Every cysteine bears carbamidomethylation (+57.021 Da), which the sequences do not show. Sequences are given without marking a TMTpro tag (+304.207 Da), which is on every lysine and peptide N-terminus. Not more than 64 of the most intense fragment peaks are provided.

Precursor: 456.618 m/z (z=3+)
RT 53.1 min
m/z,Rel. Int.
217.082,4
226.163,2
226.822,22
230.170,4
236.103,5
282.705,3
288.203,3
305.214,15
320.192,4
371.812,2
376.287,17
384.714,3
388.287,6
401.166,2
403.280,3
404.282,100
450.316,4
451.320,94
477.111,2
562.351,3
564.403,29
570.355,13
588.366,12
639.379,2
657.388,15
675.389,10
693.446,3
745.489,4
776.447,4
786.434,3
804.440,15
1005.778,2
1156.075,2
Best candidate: VPSSELK - probable
Mods: only the fixed ones | Molecular formula: C49[13C]14H108N10[15N]4O18 | Calculated monoisotopic mass: 1366.8317 Da | Share of listed intensity explained: 80% | Backbone bonds with an ion: 5 of 6 | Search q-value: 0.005 | Organism: Bdellovibrio bacteriovorus | Order taken from the database: P2-S3
Annotation:
451.320	y1
226.163	y1++
564.403	y2
282.705	y2++
693.446	y3
404.282	b1
588.366	b3
804.440	b5
570.355	b3-H2O
657.388	b4-H2O
786.434	b5-H2O
376.287	a1
776.447	a5
217.082	internal-SE
401.166	internal-PSSE
305.214	cleaved tag

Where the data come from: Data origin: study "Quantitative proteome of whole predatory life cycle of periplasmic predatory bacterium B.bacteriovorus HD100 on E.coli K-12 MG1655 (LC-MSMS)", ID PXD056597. Species sampled: Bdellovibrio bacteriovorus HD100. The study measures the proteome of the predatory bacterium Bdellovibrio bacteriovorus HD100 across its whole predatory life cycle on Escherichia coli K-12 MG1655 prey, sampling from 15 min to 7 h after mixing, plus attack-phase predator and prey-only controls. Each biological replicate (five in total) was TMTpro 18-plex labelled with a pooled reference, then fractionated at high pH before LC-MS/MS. The sample: strain: HD100 and K-12 MG1655; material: cell pellet; genotype: wild type; medium: Ca/HEPES buffer. Digestion of the proteins employed trypsin. The mass spectrometer was Orbitrap Fusion Lumos.